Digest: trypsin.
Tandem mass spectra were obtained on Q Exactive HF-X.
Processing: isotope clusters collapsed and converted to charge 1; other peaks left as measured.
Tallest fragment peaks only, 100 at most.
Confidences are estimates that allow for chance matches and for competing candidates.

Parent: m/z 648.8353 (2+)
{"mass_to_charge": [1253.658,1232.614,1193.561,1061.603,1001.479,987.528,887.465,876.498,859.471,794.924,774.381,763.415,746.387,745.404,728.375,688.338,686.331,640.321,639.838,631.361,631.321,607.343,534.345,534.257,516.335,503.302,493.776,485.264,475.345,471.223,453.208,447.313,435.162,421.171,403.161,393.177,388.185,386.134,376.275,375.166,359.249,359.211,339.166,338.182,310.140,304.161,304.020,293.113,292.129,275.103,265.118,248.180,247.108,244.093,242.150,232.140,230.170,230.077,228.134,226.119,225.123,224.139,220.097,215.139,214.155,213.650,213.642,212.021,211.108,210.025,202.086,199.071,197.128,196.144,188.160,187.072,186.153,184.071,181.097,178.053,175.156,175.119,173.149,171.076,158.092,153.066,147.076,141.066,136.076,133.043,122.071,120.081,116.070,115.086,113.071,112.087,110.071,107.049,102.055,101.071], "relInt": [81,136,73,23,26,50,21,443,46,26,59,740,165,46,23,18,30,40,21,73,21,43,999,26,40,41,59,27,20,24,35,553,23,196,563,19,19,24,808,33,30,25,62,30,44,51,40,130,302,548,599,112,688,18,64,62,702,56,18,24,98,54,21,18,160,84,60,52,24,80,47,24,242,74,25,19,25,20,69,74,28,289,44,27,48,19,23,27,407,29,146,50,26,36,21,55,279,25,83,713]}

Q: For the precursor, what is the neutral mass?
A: In daltons, 1295.656, from (m/z − 1.00728) × 2.

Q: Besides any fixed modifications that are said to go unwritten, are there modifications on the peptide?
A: Yes, namely a TMT 6/10/11-plex tag on K9.

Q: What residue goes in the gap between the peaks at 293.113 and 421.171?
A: Here the gap is 128.058, a match for glutamine (Q) with its residue mass of 128.059.

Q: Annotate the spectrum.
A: {"534.35": "y3", "376.28": "y1", "763.42": "y5", "101.07": "Q immonium", "230.17": "intact tag", "265.12": "a2", "403.16": "b3-H2O", "447.31": "y2", "275.10": "b2-H2O", "876.50": "y6", "136.08": "Y immonium", "292.13": "YQ internal", "421.17": "b3", "746.39": "y5-NH3", "214.16": "QL-CO internal", "293.11": "b2", "102.06": "a1", "631.36": "y4-H2O", "242.15": "QL internal", "493.78": "y7-H2O 2+", "230.08": "ND internal", "987.53": "y7-NH3", "859.47": "y6-NH3", "745.40": "y5-H2O", "640.32": "prec-NH3 2+", "516.34": "y3-H2O", "359.25": "y1-NH3", "534.26": "b4", "471.22": "QLND internal", "393.18": "a3", "228.13": "LN internal"}

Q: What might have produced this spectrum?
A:
- EYQLNDSAK(+229.16) [0.99]

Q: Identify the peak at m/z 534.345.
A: The signal at m/z 534.345 is annotated y3: the last 3 residues (SAK), charge 1+.